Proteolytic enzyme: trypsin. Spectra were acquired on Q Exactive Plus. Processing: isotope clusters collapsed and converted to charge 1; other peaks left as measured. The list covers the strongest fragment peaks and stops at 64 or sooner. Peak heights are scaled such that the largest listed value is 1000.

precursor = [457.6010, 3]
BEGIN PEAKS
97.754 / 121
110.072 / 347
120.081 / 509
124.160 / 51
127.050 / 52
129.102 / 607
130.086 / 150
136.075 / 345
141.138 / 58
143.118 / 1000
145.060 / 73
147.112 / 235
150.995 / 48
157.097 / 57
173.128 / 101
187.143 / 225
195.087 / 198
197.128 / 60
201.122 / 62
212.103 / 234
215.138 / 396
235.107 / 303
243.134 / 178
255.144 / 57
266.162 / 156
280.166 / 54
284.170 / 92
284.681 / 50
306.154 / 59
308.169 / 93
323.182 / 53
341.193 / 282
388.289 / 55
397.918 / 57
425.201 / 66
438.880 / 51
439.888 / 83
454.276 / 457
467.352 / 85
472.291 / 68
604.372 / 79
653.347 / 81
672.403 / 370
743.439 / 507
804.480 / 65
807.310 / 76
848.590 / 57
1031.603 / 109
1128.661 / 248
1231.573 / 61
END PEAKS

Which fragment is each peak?
y1 +K 147.112, y3 +LK 388.289, y5 +SE 604.372, y7 +SI 804.480, y9 +NL 1031.603, y10 +P 1128.661, b2 +IE 243.134, y1-H2O 129.102, y1-NH3 130.086, a2 215.138

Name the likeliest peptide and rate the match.
IEPNLSISELKK
Est. probability: 0.99

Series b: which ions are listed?
b2.